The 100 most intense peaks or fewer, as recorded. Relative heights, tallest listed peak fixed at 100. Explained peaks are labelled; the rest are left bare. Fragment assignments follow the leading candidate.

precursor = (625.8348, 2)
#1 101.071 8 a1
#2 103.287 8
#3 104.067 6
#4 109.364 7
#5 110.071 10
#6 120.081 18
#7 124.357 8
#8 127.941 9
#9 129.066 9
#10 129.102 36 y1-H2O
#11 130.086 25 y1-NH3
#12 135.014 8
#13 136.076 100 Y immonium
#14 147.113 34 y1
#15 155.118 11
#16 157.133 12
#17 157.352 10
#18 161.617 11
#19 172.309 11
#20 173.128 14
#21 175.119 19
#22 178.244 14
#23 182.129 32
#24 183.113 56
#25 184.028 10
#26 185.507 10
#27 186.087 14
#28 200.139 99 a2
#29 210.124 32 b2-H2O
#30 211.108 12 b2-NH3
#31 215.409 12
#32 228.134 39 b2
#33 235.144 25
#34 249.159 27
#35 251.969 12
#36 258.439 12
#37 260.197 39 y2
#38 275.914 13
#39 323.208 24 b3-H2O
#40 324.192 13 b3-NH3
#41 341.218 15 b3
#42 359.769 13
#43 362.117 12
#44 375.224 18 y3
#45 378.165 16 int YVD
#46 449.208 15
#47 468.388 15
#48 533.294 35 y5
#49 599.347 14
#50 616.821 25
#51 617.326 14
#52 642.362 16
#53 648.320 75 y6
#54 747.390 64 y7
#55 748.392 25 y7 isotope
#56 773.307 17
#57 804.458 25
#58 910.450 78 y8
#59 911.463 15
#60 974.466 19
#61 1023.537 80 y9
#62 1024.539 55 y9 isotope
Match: QVLYVDASDLK (99%)
Modifications: none; Error: -0.3 ppm; Matched intensity: 60%; Bonds covered: 8 of 10; Order not shown by the fragments: Q1-V2, A7-S8

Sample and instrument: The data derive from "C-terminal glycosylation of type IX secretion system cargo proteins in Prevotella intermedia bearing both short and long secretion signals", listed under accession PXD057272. Sample organism: Prevotella intermedia ATCC 25611 = DSM 20706. Sample details: strain: ATCC 25611; medium: brain-heart infusion and tryptic soy broth with hemin, vitamin K and cysteine; time: 24 h growth. The proteins had been digested by trypsin. The instrument was Orbitrap Fusion Lumos.